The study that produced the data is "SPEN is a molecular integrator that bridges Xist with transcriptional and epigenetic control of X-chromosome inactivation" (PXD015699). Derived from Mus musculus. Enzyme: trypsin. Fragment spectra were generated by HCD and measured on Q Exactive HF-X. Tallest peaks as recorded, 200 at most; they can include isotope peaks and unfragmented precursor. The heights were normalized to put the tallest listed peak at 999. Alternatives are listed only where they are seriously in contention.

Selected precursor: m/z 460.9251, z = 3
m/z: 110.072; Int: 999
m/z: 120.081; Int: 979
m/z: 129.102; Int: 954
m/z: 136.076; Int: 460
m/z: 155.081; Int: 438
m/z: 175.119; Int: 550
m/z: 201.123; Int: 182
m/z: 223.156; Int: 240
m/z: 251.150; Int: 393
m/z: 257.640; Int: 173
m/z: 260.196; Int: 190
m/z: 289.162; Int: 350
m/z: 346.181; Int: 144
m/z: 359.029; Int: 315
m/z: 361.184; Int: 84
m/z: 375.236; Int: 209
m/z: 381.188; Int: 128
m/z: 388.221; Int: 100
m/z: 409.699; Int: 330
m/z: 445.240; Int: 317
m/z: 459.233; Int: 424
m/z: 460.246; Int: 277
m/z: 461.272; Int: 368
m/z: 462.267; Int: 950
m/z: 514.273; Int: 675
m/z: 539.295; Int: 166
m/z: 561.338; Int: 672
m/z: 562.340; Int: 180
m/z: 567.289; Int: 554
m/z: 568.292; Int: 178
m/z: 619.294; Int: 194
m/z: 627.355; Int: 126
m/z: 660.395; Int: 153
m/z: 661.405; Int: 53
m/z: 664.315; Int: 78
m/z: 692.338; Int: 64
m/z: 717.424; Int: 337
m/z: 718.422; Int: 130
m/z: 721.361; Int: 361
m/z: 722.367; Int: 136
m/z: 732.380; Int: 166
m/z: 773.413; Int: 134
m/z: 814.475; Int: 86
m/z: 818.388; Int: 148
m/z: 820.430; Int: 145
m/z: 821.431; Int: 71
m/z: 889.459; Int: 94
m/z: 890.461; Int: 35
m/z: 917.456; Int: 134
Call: HLSTGAPGVVSVTR, near certain, 99%
Formula: C59H101N19O19
Calculated monoisotopic mass: 1379.7521 Da
Error: +1.0 ppm
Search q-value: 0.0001
Organism: Mus musculus
Measured neutral mass: 1379.753 Da
Stretches of unproven order: H1-L2, S3-A6, V10-S11, V12-T13
Peaks accounted for: 110.072 [imm H], 155.081 [int. PG], 175.119 [y1], 201.123 [int. LS], 223.156 [a2], 251.150 [b2], 361.184 [b8++], 375.236 [y3], 445.240 [y4-NH3], 539.295 [a6], 561.338 [y5], 562.340 [y5 13C], 567.289 [b6], 568.292 [b6 13C], 717.424 [y7], 718.422 [y7 13C], 721.361 [b8], 722.367 [b8 13C], 814.475 [y8], 820.430 [b9], 821.431 [b9 13C]
Likely co-fragmented peptide: SHREPGPGVPEGPSGVHIPAGGGR [z=5] - 289.162 [y3], 346.181 [y4], 514.273 [y6], 627.355 [y7], 664.315 [b6], 818.388 [b8], 917.456 [b9]